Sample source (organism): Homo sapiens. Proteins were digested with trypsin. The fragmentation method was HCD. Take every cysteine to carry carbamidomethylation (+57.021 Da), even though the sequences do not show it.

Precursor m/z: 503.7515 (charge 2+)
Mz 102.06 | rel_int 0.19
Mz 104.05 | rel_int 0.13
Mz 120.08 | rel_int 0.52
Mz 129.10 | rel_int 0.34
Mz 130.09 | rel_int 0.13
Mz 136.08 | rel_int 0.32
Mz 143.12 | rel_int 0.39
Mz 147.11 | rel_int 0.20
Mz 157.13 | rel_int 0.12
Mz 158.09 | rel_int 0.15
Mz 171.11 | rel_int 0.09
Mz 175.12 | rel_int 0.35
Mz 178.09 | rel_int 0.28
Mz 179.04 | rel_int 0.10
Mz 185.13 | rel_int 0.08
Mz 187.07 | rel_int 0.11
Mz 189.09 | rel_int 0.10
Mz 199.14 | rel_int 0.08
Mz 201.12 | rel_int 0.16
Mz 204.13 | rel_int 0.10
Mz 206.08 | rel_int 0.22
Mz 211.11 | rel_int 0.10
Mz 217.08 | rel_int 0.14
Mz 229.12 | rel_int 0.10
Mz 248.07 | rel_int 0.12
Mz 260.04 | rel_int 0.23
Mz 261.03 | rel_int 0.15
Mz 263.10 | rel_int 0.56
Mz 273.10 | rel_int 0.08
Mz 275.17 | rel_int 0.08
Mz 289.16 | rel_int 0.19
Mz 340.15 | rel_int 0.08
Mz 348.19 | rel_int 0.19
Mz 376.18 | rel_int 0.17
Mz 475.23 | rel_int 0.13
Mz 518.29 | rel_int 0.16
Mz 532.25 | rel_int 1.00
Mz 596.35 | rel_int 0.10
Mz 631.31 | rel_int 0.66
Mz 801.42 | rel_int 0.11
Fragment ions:
| m/z | ion |
|---|---|
| 175.12 | y1 +R |
| 289.16 | y3 +GG |
| 475.23 | y5 +GE |
| 532.25 | y6 +G |
| 631.31 | y7 +V |
| 801.42 | y9 +GL |
| 206.08 | b1 +[+42.0106]-Y |
| 263.10 | b2 +G |
| 376.18 | b3 +L |
| 158.09 | y1-NH3 |
| 178.09 | a1 |
| 348.19 | a3 |
| 143.12 | GL-CO internal |
| 171.11 | GL internal |
| 187.07 | GE internal |
| 102.06 | Imm-E |
| 136.08 | Imm-Y |
Likeliest peptide: [+42.0106]-YGLVGGEGGR
Probability: 0.99
Formula: C43H67N13O15; Monoisotopic mass: 1005.4880 Da; Cleavages seen: 7 of 9; Measured neutral mass: 1005.488 Da